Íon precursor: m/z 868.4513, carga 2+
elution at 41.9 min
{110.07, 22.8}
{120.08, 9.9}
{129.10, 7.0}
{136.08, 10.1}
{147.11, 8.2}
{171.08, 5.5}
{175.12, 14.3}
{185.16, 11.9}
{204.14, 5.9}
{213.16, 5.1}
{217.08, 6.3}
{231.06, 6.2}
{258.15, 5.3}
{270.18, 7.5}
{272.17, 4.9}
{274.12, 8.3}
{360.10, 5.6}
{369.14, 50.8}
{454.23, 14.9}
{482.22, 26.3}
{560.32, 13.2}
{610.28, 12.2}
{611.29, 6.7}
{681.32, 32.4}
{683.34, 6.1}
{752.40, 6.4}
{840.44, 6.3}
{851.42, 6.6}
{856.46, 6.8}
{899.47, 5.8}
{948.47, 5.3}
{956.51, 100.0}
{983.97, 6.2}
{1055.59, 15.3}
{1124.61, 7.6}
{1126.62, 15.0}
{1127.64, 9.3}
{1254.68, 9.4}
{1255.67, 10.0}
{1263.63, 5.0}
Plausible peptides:
  (pyro)-QEQIQAVPLADSQAVR | 0.99
Modifications: cyclisation to pyroglutamate on the N-terminus | Calculated mass: 1734.8901 Da | Precursor error: -1.2 ppm | Intensity explained: 59% | Cleavages seen: 8 of 15 | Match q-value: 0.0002 | From protein: Plectin (PLEC, A0A3Q1MRS3) | Organism: Bos taurus | Precursor neutral mass: 1734.888 Da | Order not shown by the fragments: Q1-Q3, P8-D11, Q13-V15
Explained peaks:
956.51 → y9
369.14 → b3
681.32 → b6
482.22 → b4
1055.59 → y10
1126.62 → y11
454.23 → a4
175.12 → y1
560.32 → y5
610.28 → b5
1254.68 → y12
1263.63 → b12

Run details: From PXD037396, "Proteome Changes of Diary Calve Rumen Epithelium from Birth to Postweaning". Source organism: Bos taurus. Sample conditions: strain: Holstein; material: rumen epithelium. The proteins underwent trypsin digestion. Instrument = Q Exactive HF; fragmentation = HCD.